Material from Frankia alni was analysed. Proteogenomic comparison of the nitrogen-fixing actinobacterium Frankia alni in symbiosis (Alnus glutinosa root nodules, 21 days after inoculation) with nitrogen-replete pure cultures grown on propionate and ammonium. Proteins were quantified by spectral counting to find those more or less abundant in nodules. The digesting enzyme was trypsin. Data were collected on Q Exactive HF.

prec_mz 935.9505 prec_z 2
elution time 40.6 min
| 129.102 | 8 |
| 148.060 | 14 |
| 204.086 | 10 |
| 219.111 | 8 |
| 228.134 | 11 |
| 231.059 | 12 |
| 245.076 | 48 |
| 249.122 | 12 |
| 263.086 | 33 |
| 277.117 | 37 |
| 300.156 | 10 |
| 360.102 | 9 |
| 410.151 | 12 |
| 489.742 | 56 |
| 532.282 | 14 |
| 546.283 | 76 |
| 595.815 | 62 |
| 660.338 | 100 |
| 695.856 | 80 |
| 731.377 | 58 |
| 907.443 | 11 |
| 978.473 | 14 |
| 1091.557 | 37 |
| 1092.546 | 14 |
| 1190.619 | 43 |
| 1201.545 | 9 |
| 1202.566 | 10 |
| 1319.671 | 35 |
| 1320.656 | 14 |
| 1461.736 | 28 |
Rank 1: VHEREQQALVEAAFED
Confidence: 99%
Modifications: none | Precursor mass error: +0.4 ppm | Backbone bonds with an ion: 8 of 15 | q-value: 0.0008 | From protein: 2-oxoglutarate dehydrogenase, E1 component (SucA) (sucA, Q0RD67)
Identified fragments: 219.11 -> int. AF, 245.08 -> y2-H2O, 249.12 -> int. FE-CO, 263.09 -> y2, 277.12 -> int. FE, 300.16 -> int. VEA, 410.15 -> y3, 489.74 -> b8²⁺, 546.28 -> b9²⁺, 595.82 -> b10²⁺, 660.34 -> b11²⁺, 695.86 -> b12²⁺, 731.38 -> b13²⁺, 907.44 -> b7, 978.47 -> b8, 1091.56 -> b9, 1190.62 -> b10, 1202.57 -> y11-H2O, 1319.67 -> b11, 1461.74 -> b13